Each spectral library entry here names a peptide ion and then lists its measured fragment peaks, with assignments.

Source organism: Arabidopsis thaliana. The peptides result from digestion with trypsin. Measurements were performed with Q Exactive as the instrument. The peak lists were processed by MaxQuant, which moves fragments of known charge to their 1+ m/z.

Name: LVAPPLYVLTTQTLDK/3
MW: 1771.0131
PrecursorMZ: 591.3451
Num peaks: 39
121.219 3
127.966 4
136.075 12 immonium Y
137.630 4
141.066 3
167.185 4
168.841 4
176.849 4
185.164 16 a_2
191.831 5
213.159 11 b_2
308.195 8 PPL internal
356.748 5
371.004 5
381.021 6
384.777 6
385.033 5
476.269 7 y_4
544.844 6
570.327 17 PPLYV internal
584.343 11
641.359 9
660.373 7
683.407 8 PPLYVL internal
705.376 45 y_6
727.365 7
744.911 12 y_13(2+)
745.420 22
754.447 76 b_7
806.421 100 y_7
853.514 25 b_8
909.526 6
919.508 73 y_8
929.079 7
1181.642 7 y_10
1247.427 7
1325.984 9
1391.770 15 y_12
1539.812 8
Estimated probability: 0.99